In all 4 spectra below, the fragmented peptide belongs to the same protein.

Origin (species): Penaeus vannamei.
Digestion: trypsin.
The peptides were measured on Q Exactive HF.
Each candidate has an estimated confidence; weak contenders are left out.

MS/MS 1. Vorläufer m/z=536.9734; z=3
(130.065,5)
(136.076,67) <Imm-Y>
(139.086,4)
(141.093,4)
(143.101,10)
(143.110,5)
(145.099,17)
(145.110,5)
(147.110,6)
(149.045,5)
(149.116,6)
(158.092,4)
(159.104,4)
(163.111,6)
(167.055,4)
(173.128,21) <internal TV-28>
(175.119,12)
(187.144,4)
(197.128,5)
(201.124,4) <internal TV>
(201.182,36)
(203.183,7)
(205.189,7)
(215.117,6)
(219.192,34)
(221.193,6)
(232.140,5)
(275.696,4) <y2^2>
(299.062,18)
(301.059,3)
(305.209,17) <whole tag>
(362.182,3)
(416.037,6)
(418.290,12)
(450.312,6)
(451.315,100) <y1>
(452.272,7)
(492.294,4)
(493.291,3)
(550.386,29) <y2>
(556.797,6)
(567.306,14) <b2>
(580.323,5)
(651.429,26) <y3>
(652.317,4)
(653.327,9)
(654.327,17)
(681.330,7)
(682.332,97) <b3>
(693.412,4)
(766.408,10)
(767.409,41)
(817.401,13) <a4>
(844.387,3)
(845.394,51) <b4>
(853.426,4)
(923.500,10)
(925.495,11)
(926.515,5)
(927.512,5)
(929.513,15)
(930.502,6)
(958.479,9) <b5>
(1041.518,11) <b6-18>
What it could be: {"[+304.2054]-FDDYLTVK[+304.2054]": "99%"}

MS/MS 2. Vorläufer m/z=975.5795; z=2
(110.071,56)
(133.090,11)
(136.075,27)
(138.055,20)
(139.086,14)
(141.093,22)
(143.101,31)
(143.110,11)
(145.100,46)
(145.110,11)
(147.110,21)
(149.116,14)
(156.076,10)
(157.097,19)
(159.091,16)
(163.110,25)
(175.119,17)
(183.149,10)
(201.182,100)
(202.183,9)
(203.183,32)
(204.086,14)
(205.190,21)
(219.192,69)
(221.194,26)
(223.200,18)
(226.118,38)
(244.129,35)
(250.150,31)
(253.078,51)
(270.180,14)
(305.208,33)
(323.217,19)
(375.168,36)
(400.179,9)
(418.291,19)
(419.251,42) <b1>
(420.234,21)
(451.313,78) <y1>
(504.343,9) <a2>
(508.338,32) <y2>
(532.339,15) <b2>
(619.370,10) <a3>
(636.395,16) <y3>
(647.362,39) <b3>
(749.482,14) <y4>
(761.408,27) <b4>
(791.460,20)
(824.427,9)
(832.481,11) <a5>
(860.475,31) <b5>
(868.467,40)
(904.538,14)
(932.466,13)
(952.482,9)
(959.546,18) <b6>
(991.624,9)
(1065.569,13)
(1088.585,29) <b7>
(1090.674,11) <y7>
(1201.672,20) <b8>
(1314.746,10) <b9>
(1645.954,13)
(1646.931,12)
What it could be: {"[+304.2054]-NLDNVVEIIQGK[+304.2054]": "99%"}

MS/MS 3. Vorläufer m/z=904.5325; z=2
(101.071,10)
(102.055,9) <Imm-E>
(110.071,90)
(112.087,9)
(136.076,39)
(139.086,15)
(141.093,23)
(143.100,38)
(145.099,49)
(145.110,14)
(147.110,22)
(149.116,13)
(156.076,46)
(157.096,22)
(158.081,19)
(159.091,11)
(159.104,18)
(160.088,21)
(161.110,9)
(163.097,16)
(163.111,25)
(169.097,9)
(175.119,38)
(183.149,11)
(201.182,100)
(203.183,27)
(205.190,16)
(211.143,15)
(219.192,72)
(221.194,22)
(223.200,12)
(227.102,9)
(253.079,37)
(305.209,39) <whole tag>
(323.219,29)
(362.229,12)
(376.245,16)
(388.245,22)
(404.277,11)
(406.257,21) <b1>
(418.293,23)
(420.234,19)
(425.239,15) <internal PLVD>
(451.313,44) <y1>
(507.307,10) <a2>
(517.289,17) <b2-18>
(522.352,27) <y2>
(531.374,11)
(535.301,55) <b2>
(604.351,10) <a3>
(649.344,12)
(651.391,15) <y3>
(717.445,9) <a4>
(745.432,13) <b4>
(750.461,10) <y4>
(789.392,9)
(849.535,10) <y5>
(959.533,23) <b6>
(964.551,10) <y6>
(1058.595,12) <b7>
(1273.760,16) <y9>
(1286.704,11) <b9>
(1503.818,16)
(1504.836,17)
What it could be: {"[+304.2054]-TEPLVDVVEAK[+304.2054]": "99%"}

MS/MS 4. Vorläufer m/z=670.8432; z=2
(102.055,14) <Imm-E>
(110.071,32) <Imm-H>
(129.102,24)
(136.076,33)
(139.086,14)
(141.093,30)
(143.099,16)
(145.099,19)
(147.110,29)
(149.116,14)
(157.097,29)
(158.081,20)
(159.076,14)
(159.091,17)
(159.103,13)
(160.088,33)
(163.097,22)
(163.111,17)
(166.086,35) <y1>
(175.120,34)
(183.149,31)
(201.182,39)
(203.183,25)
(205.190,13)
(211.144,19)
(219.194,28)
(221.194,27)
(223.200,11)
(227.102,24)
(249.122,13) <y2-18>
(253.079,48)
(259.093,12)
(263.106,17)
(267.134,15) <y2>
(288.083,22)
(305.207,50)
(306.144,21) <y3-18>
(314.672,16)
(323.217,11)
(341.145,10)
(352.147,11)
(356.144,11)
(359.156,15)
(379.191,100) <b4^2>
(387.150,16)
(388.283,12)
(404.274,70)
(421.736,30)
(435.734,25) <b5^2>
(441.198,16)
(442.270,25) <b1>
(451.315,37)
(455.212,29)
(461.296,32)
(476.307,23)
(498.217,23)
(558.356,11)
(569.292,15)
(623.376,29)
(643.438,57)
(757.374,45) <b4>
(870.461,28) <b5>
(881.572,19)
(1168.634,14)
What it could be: {"[+304.2054]-HGEEIFGTF": "98%"}

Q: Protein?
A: type I protein arginine methyltransferase (C7M84_000925, A0A423TV72).

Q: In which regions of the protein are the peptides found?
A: NLDNVVEIIQGK (105-116), TEPLVDVVEAK (204-214), FDDYLTVK (290-297), HGEEIFGTF (298-306).

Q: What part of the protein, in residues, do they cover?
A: Covered residues: 40/342 (12%).